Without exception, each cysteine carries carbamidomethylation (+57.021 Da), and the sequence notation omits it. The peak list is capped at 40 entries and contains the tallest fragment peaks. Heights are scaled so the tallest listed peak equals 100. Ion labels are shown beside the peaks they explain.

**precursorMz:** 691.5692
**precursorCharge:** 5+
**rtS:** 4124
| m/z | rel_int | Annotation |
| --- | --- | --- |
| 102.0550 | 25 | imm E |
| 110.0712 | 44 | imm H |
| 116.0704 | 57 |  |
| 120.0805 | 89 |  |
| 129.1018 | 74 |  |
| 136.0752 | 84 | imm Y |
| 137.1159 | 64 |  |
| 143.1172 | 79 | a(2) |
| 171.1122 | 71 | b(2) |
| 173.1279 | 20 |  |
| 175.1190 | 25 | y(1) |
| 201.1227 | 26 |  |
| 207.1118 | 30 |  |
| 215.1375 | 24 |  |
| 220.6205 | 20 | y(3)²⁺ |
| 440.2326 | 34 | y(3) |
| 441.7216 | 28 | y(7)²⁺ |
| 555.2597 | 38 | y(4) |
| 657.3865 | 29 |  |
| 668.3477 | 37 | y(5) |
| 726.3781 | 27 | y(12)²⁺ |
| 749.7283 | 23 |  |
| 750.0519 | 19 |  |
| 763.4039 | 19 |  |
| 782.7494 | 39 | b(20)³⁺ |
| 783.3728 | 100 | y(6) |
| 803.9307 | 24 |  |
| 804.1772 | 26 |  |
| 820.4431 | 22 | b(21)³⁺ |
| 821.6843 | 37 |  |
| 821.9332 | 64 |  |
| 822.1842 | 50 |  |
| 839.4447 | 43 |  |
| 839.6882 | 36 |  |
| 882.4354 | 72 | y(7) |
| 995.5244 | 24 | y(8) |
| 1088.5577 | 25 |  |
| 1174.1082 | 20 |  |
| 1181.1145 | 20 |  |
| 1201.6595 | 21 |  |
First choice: VAAYDKLEKTKTRLQQELDDLLVDLDHQR (confidence 90%)
Elemental formula: C150H249N43O50; Calculated mass: 3452.8263 Da; Precursor error: -4.8 ppm; Share of listed intensity explained: 48%; Source protein: Myosin-9 (MYH9, P35579); Position in protein: 1405-1433; Residues the ladder does not order: V1-A2, A3-E17, L18-D20, H27-Q28

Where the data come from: This sample is of Homo sapiens origin. The proteins had been digested by trypsin. Fragmentation method: HCD.